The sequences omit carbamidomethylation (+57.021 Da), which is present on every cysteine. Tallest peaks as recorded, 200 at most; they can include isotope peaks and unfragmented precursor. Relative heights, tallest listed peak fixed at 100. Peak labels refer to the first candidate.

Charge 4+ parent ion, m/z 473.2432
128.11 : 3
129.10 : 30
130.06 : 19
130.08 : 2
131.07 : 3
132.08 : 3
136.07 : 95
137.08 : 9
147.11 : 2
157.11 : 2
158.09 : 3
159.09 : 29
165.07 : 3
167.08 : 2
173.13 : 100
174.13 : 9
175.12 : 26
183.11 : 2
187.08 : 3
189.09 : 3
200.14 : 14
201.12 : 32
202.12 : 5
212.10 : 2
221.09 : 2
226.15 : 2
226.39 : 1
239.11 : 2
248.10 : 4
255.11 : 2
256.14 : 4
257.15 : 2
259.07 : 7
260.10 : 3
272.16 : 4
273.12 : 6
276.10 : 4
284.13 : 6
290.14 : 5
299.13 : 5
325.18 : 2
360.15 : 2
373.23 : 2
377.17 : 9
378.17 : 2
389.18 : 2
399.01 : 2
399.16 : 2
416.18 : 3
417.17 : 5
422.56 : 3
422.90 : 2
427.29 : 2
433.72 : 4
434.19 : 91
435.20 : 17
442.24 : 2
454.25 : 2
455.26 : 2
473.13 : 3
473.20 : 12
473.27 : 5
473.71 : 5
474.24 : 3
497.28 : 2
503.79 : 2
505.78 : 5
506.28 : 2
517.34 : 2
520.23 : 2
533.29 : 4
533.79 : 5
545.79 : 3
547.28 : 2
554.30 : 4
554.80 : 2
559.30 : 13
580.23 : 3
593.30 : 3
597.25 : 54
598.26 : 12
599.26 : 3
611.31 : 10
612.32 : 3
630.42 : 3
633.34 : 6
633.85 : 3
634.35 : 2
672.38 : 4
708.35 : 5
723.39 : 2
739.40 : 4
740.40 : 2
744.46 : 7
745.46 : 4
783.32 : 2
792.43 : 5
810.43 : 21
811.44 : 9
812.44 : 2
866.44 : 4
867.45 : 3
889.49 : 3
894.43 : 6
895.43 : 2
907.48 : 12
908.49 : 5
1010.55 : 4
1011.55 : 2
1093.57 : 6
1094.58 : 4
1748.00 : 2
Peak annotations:
ion	m/z
a2	173.13
Y immonium	136.07
y4	434.19
y5	597.25
b2	201.12
W immonium	159.09
y1	175.12
y4 13C	435.20
internal AK	200.14
y5 13C	598.26
a2 13C	174.13
y3	377.17
Y immonium 13C	137.08
y2-NH3	273.12
internal PW	284.13
y4-NH3	417.17
y5^2	299.13
b2 13C	202.12
y2	290.14
b11^2	505.78
b11	1010.55
b3	272.16
b12^2	554.30
internal PW-CO	256.14
y5-NH3	580.23
y1-NH3	158.09
b12-NH3^2	545.79
y4-H2O	416.18
y5 13C2	599.26
y3^2	189.09
b11^2 13C	506.28
b12^2 13C	554.80
internal KP	226.15
b2-H2O	183.11
internal YG	221.09
b11 13C	1011.55
y3-NH3	360.15
y6	783.32
internal PW-CO 13C	257.15
y1-H2O	157.11
ID: TVAKPKGPSGSPWYGSDR (prob. 0.90)
Modified residues: none | Theoretical neutral mass: 1888.9432 Da | Precursor error: +0.3 ppm | Intensity explained: 64% | Bond coverage: 9 of 17 | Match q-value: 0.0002 | Observed mass: 1888.944 Da | Residues the ladder does not order: T1-V2, K4-S11

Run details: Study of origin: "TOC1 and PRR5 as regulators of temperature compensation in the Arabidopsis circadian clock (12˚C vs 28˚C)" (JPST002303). The sample is from Arabidopsis thaliana. The proteins underwent trypsin digestion. Acquisition: HCD on Orbitrap Exploris 480.